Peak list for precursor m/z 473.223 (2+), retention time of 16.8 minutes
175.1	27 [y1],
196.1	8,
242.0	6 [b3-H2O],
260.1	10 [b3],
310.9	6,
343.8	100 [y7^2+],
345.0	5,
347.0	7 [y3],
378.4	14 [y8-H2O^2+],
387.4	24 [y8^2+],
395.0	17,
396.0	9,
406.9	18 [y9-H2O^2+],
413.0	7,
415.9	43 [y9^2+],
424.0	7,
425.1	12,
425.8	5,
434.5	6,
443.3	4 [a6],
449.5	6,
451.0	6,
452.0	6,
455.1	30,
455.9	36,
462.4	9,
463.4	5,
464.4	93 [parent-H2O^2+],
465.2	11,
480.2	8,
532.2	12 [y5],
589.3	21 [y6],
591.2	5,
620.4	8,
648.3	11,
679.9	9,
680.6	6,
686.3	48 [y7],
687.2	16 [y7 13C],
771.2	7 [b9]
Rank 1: DGSPGGKGDR
Assignment confidence: 99%
Formula: C36H60N14O16 | Calculated monoisotopic mass: 944.4312 Da | Explained intensity: 65% | Stretches of unproven order: G6-K7, G8-D9

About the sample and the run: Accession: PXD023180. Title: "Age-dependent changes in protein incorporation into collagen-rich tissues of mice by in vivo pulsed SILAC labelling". The biological source of the sample is Mus musculus. Bone/cartilage: DTT/IAA, 4 M GuHCl, trypsin; plasma and cryomilled skin: urea/SDS extraction, methanol/chloroform precipitation, trypsin; C18 SPE. Nano-LC (50 cm EASY-Spray, 60 min gradient) on Orbitrap Fusion Lumos or Q Exactive HF. Sample details: treatment: pulsed SILAC heavy lysine diet. Enzyme used for proteolysis: trypsin. Tandem mass spectra were obtained by CID. Fragments were measured at unit resolution, so match them within 0.5 m/z.